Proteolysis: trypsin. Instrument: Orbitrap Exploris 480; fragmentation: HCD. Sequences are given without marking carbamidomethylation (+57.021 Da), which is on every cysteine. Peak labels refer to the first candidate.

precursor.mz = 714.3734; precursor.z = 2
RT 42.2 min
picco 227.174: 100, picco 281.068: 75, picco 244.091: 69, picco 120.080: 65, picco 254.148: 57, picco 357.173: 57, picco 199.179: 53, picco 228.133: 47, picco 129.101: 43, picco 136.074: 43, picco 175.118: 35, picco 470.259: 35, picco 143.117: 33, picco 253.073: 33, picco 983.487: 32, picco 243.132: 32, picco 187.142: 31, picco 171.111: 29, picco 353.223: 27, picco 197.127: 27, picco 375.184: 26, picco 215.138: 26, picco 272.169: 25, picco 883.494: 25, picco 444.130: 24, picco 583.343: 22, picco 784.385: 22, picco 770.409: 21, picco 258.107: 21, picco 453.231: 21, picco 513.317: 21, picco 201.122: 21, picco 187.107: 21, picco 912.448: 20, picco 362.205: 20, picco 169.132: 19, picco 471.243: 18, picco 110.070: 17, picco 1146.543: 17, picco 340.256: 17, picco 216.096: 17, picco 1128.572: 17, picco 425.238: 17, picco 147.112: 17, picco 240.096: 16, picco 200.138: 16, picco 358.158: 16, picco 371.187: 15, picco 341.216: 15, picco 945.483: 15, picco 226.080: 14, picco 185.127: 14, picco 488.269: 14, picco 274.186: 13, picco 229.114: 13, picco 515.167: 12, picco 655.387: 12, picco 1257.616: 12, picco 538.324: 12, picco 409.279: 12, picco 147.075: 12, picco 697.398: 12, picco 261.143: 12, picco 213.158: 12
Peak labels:
y1	175.118
a2	143.117
b2	171.111
y2	272.169
y8	883.494
y7	770.409
y10	1128.572
y6	655.387
y11	1257.616
Possible identities:
1. AVENMLDNLGVPR (0.90)
Formula: C60H102N18O20S
Theoretical neutral mass: 1426.7238 Da
Precursor mass error: +5.9 ppm
Share of listed intensity explained: 12%
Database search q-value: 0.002
Precursor neutral mass: 1426.732 Da